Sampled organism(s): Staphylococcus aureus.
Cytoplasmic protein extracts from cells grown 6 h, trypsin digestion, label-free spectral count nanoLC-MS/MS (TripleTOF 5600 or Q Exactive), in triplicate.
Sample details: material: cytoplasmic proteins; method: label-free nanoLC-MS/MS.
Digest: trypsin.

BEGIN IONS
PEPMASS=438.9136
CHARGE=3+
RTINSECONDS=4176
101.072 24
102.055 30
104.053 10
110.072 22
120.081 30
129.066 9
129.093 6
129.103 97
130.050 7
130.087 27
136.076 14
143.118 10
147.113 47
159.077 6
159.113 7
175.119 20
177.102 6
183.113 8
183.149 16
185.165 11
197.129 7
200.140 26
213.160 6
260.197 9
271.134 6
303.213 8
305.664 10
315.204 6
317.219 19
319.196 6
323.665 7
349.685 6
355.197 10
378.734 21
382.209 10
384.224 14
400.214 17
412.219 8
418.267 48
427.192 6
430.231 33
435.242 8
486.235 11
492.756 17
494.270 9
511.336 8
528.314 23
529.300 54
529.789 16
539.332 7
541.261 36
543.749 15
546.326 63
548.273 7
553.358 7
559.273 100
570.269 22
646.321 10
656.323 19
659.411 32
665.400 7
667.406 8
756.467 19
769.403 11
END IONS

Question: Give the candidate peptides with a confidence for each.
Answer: KSVDEPLQTGIK, confident, 99%

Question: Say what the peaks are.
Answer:
101.072: immonium Q
102.055: immonium E
129.103: y1-H2O
130.087: y1-NH3
147.113: y1
159.077: internal-TG
159.113: y3^2+
260.197: y2
271.134: b5-H2O^2+
315.204: b3
317.219: y3
378.734: y7^2+
412.219: b4-H2O
418.267: y4
430.231: b4
528.314: y5-H2O
529.300: y5-NH3
541.261: b5-H2O
546.326: y5
559.273: b5
656.323: b6
659.411: y6
756.467: y7
769.403: b7

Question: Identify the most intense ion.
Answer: The annotation at m/z 559.273 is b5, which stands for the first 5 residues (KSVDE), charge 1+.

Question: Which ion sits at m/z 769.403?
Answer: m/z: 769.403 | Ion: b7 | Description: the first 7 residues (KSVDEPL), charge 1+

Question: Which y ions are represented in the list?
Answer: y1, y2, y3, y4, y5, y6 and y7.